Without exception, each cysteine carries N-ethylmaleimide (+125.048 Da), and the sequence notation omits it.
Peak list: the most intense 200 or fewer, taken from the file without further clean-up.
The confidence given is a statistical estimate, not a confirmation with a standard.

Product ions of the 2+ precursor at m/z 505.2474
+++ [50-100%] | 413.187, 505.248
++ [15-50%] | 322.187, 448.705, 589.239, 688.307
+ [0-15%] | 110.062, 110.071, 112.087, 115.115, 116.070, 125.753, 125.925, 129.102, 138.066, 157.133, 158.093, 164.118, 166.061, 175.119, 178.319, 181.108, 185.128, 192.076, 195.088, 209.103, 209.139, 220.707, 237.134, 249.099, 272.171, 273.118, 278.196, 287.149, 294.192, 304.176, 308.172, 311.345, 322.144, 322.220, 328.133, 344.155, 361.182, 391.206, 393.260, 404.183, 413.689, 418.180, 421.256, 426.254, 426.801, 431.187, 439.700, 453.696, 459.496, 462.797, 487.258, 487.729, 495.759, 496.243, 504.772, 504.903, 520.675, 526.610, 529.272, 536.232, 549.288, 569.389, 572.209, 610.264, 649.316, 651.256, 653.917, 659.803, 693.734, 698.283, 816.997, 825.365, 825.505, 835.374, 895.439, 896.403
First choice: LAHVCADR [99%]
Mods: only the fixed ones
Molecular formula: C42H68N14O13S
Theoretical neutral mass: 1008.4811 Da
Error: -0.8 ppm
Matched intensity: 91%
Bonds covered: 6 of 7
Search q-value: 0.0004
Precursor neutral mass: 1008.480 Da
Marked peaks: {"110.071": "imm. H", "112.087": "imm. R-NH3", "157.133": "a2", "158.093": "y1-NH3", "175.119": "y1", "181.108": "int AH-CO", "185.128": "b2", "209.103": "int AH", "209.139": "int HV-CO", "237.134": "int HV", "273.118": "y2-NH3", "294.192": "a3", "304.176": "b3-H2O", "308.172": "int AHV", "322.187": "b3", "328.133": "int VC", "344.155": "y3-NH3", "361.182": "y3", "393.260": "a4", "404.183": "y6-H2O 2+", "413.187": "y6 2+", "413.689": "y6 2+ iso1", "421.256": "b4", "439.700": "y7-H2O 2+", "448.705": "y7 2+", "496.243": "prec-H2O 2+", "505.248": "prec 2+", "536.232": "int AHVC", "572.209": "y4-NH3", "589.239": "y4", "649.316": "b5", "688.307": "y5", "825.365": "y6", "835.374": "b7", "896.403": "y7"}

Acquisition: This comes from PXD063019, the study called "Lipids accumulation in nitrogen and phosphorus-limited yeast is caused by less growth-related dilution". Species listed for the study: Yarrowia lipolytica and Rhodotorula toruloides. Sample details: strain: IFO0880; material: cells; method: label-free data-dependent acquisition, Orbitrap Fusion Lumos. The digest was prepared with trypsin. The technique used to fragment the peptides was HCD.